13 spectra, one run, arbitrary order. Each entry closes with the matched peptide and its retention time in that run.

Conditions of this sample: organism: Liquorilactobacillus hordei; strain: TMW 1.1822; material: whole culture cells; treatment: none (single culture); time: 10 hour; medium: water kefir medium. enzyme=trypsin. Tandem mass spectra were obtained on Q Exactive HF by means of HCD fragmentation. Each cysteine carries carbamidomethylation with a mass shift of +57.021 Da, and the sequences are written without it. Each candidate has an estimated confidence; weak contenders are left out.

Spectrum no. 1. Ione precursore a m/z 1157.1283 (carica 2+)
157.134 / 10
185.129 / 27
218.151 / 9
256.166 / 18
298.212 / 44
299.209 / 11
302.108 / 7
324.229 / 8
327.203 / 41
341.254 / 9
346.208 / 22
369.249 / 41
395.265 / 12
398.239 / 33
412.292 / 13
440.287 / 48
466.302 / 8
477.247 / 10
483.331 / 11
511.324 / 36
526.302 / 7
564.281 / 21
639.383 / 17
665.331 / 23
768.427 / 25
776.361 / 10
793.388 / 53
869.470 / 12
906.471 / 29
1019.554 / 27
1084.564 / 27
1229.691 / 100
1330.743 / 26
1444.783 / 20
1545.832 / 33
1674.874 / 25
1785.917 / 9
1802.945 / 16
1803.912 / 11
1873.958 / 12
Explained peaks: y2+ +AK 218.151, y4+ +GA 346.208, y5+ +M 477.247, y6+ +S 564.281, y7+ +T 665.331, y8+ +Q 793.388, y9+ +I 906.471, y10+ +L 1019.554, y12+ +PI 1229.691, y13+ +T 1330.743, y14+ +N 1444.783, y15+ +T 1545.832, y16+ +E 1674.874, y17+ +Q 1802.945, y18+ +A 1873.958, b2+ +AI 185.129, b3+ +L 298.212, b4+ +A 369.249, b5+ +A 440.287, b6+ +A 511.324, b7+ +Q 639.383, b8+ +E 768.427, b9+ +T 869.470, b11+ +NT 1084.564, y8-NH3+ 776.361, y17-NH3+ 1785.917, a2+ 157.134, a4+ 341.254, a5+ 412.292, a6+ 483.331, int. LAA 256.166, int. PIL 324.229, int. LAAA 327.203
Proposed sequence: AILAAAQETNTPILIQTSMGAAK - very high
RT: 93.8 min

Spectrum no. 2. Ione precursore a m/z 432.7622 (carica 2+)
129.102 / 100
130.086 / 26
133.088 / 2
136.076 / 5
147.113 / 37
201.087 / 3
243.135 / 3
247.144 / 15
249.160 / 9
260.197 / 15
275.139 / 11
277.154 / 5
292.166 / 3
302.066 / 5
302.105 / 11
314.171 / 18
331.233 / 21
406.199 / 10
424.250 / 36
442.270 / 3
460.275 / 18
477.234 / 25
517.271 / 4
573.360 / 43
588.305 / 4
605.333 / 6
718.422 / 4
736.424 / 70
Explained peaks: y1+ +K 147.113, y2+ +L 260.197, y3+ +A 331.233, y4+ +E 460.275, y5+ +I 573.360, y6+ +Y 736.424, b2+ +KY 292.166, b5+ +IEA 605.333, y1-H2O+ 129.102, y1-NH3+ 130.086, y4-H2O+ 442.270, b2-NH3+ 275.139, b4-NH3+ 517.271, b5-NH3+ 588.305, parent-NH3++ 424.250, int. EA 201.087, int. IE 243.135, int. YI-CO 249.160, int. YI 277.154, int. IEA 314.171, int. YIE 406.199, int. YIEA 477.234, imm Y 136.076
Proposed sequence: KYIEALK - very high
RT: 37.0 min

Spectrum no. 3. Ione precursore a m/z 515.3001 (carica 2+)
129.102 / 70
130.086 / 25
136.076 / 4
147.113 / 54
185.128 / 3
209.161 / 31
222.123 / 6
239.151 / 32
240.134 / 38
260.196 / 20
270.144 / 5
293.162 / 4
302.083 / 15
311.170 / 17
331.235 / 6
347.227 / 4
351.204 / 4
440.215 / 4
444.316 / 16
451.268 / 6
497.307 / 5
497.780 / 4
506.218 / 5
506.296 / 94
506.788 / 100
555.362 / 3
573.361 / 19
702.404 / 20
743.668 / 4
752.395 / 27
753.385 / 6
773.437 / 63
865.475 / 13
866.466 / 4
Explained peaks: y1+ +K 147.113, y2+ +I 260.196, y3+ +A 331.235, y4+ +L 444.316, y5+ +E 573.361, y6+ +E 702.404, y7+ +A 773.437, y8++ +K 451.268, y1-H2O+ 129.102, y1-NH3+ 130.086, b2-H2O+ 239.151, b2-NH3+ 240.134, b3-NH3+ 311.170, b4-NH3+ 440.215, b7-H2O+ 752.395, b7-NH3+ 753.385, b8-H2O+ 865.475, b8-NH3+ 866.466, parent-H2O++ 506.296, parent-NH3++ 506.788, int. LA 185.128
Proposed sequence: QKAEELAIK - very high
RT: 34.3 min

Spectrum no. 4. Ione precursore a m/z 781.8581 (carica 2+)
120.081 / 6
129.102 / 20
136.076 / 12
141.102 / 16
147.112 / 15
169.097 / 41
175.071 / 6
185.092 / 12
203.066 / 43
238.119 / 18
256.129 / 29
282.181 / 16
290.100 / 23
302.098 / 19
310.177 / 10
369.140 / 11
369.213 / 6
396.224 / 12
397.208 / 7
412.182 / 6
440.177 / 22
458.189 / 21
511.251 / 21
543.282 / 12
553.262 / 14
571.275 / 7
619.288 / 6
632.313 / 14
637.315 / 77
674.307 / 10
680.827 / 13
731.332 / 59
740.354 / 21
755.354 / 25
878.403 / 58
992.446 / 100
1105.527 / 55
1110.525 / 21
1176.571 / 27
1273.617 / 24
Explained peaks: y1+ +K 147.112, y2+ +Y 310.177, y3+ +S 397.208, y4+ +N 511.251, y5+ +Y 674.307, y6+ +G 731.332, y7+ +F 878.403, y8+ +N 992.446, y9+ +L 1105.527, y9++ 553.262, y10+ +A 1176.571, y11+ +P 1273.617, y11++ 637.315, y12++ +S 680.827, b2+ +SD 203.066, b3+ +S 290.100, b5+ +PA 458.189, b6+ +L 571.275, y1-H2O+ 129.102, b4-H2O+ 369.140, b5-H2O+ 440.177, a2+ 175.071, int. PA-CO 141.102, int. PA 169.097, int. SP 185.092, int. SPA-H2O 238.119, int. SPA 256.129, int. PAL 282.181, int. SPAL 369.213, int. PALN 396.224, imm F 120.081, imm Y 136.076
Proposed sequence: SDSPALNFGYNSYK - very high
RT: 73.5 min

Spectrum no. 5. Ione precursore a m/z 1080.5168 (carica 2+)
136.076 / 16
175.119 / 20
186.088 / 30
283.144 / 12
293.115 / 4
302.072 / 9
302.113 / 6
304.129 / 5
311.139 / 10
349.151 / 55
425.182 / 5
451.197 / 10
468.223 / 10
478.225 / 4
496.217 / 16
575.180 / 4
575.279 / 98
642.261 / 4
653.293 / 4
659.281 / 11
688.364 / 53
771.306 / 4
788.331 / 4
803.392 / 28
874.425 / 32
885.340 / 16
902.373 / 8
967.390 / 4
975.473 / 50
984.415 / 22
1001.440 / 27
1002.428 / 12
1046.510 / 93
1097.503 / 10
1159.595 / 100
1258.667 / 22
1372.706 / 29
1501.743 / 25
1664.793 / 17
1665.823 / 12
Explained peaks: y1+ +R 175.119, y4+ +TSD 478.225, y5+ +P 575.279, y6+ +L 688.364, y7+ +D 803.392, y8+ +A 874.425, y9+ +T 975.473, y10+ +A 1046.510, y11+ +I 1159.595, y12+ +V 1258.667, y13+ +N 1372.706, y14+ +E 1501.743, y15+ +Y 1664.793, b2+ +AN 186.088, b3+ +Y 349.151, b4+ +F 496.217, b5+ +Y 659.281, b6+ +E 788.331, b7+ +N 902.373, b8+ +V 1001.440, b5-NH3+ 642.261, b6-NH3+ 771.306, b7-NH3+ 885.340, b8-NH3+ 984.415, b9-NH3+ 1097.503, a4+ 468.223, int. YF-CO 283.144, int. YE 293.115, int. YF 311.139, int. NYF 425.182, imm Y 136.076
Proposed sequence: ANYFYENVIATADLPTSDR - very high
RT: 99.1 min

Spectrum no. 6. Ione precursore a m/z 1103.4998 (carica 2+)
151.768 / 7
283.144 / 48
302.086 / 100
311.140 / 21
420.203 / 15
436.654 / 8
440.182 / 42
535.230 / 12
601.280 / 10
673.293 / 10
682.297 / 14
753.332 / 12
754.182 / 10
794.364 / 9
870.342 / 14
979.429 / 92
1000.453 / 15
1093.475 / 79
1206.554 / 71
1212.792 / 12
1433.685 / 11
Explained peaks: y3+ +NMR 420.203, y4+ +D 535.230, y5+ +F 682.297, y6+ +A 753.332, y8+ +PE 979.429, y9+ +N 1093.475, y10+ +I 1206.554, y12+ +NI 1433.685, b2+ +FY 311.140, b3+ +E 440.182, a2+ 283.144
Proposed sequence: FYEAFDNIINPEAFDNMR - very high
RT: 114.6 min

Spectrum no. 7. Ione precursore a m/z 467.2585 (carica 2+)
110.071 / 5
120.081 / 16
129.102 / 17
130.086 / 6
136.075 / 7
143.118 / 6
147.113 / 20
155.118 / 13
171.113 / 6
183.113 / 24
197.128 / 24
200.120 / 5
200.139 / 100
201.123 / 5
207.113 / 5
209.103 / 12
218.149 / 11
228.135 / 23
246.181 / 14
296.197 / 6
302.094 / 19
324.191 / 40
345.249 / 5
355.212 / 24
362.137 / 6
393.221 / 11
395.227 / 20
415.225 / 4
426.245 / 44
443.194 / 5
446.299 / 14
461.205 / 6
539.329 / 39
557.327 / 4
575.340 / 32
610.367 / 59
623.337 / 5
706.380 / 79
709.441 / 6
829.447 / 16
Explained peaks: y1+ +K 147.113, y2+ +V 246.181, y3+ +V 345.249, y4+ +T 446.299, y5+ +E 575.340, y6+ +M 706.380, b2+ +NL 228.135, y1-H2O+ 129.102, y1-NH3+ 130.086, y5-H2O+ 557.327, a2+ 200.139, int. MET 362.137, int. METV 461.205
Proposed sequence: NLMETVVK - very high
RT: 63.2 min

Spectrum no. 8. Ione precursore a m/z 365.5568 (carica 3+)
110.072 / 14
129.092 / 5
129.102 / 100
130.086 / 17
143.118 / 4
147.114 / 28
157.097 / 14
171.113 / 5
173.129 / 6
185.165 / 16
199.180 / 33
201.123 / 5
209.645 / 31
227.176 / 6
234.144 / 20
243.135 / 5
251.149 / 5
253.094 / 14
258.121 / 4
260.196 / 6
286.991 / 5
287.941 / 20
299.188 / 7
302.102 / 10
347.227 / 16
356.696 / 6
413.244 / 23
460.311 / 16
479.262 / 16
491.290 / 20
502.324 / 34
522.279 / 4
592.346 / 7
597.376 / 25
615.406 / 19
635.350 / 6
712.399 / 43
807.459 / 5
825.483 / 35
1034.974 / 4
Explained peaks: y1+ +K 147.114, y2+ +S 234.144, y3+ +L 347.227, y4+ +L 460.311, y5+ +H 597.376, y5++ 299.188, y6+ +D 712.399, y7+ +I 825.483, y7++ 413.244, y9++ +GV 491.290, b2+ +IG 171.113, b6+ 635.350, y1-H2O+ 129.102, y1-NH3+ 130.086, a2+ 143.118, int. GV 157.097, int. LS-CO 173.129, int. LL-CO 199.180, int. LS 201.123, int. LL 227.176, int. HL 251.149, int. DH 253.094, int. IDHL 479.262, imm H 110.072
Proposed sequence: IGVIDHLLSK - very high
RT: 76.9 min

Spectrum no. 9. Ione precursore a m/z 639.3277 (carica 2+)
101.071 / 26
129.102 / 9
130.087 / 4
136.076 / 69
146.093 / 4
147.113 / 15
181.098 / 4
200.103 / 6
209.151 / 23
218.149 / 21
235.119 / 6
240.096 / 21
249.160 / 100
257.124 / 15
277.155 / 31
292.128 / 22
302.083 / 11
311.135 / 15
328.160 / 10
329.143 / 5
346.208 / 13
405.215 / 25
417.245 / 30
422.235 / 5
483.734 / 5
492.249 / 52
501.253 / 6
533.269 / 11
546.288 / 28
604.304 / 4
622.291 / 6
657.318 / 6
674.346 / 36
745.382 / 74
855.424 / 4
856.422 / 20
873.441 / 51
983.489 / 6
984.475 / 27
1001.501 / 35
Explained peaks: y1+ +K 147.113, y2+ +A 218.149, y3+ +Q 346.208, y4+ +A 417.245, y5+ +E 546.288, y6+ +Q 674.346, y7+ +A 745.382, y8+ +Q 873.441, y9+ +Q 1001.501, y9++ 501.253, b2+ +LY 277.155, b3+ +Q 405.215, b4+ +Q 533.269, b5+ +A 604.304, y1-H2O+ 129.102, y1-NH3+ 130.087, y6-NH3+ 657.318, y8-H2O+ 855.424, y8-NH3+ 856.422, y9-H2O+ 983.489, y9-NH3+ 984.475, y9-H2O++ 492.249, a2+ 249.160, int. QA 200.103, int. QQ 257.124, int. YQ 292.128, int. AQE-H2O 311.135, int. QQA 328.160, int. AQE 329.143, imm Q 101.071, imm Y 136.076
Proposed sequence: LYQQAQEAQAK - very high
RT: 27.3 min

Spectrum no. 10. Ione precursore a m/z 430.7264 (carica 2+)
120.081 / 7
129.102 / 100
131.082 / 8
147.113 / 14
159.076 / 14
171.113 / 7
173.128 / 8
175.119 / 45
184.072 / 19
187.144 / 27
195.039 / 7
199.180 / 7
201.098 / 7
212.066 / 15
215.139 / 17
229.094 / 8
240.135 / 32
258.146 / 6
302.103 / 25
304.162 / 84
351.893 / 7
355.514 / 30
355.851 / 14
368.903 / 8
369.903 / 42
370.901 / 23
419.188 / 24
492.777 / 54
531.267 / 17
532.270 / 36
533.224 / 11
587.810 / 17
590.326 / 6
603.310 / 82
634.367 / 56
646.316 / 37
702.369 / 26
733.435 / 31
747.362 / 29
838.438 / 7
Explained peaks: y1+ +R 175.119, y2+ +E 304.162, y3+ +D 419.188, y4+ +L 532.270, y5+ +A 603.310, b2+ +GT 159.076, b3+ +V 258.146, b3-H2O+ 240.135, a2+ 131.082
Proposed sequence: GTVALDER - very high
RT: 35.2 min

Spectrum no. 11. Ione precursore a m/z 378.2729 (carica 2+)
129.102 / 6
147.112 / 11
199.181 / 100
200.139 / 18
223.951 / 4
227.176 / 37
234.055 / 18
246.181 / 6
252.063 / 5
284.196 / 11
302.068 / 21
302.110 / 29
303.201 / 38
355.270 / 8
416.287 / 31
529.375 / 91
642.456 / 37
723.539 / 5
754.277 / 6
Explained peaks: y1+ +K 147.112, y2+ +V 246.181, y3+ +G 303.201, y4+ +I 416.287, y5+ +L 529.375, y6+ +L 642.456, b2+ +LL 227.176, y1-H2O+ 129.102, a2+ 199.181, int. LIG 284.196
Proposed sequence: LLLIGVK - very high
RT: 80.3 min

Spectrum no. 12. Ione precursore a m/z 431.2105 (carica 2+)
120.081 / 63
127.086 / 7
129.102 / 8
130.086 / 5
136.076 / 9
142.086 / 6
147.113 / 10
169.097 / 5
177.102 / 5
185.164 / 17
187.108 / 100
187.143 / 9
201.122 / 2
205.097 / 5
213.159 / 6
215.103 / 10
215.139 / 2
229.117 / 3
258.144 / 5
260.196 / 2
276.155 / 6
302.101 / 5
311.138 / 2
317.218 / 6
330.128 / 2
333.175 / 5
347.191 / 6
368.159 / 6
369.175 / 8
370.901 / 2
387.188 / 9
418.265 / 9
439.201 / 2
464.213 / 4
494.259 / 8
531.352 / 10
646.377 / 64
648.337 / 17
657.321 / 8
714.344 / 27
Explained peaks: y1+ +K 147.113, y2+ +E 276.155, y3+ +A 347.191, y4+ +F 494.259, y5+ +Y 657.321, y6+ +G 714.344, b2+ +FG 205.097, b3+ +Y 368.159, y1-H2O+ 129.102, y1-NH3+ 130.086, y2-H2O+ 258.144, a2+ 177.102, imm F 120.081, imm Y 136.076
Proposed sequence: FGYFAEK - very high
Looks chimeric with: DVDLTGIK/2 at m/z 430.74, with b2+ 215.103, y2+ 260.196, y3+ 317.218, b3+ 330.128, y4+ 418.265, y5+ 531.352, y6+ 646.377
RT: 59.3 min

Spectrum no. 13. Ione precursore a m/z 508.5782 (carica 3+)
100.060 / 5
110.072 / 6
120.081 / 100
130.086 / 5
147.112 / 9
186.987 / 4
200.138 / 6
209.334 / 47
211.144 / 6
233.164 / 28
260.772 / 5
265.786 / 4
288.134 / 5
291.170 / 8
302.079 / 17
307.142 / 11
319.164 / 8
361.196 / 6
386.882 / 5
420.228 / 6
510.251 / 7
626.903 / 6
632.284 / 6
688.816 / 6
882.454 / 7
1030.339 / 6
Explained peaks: y1+ +K 147.112, y2+ +C 307.142, y3+ +I 420.228, y8++ 510.251, y10++ +DE 632.284, y1-NH3+ 130.086, a2+ 233.164, imm H 110.072, imm F 120.081
Proposed sequence: FLDEHSLFDICK - very high
RT: 89.5 min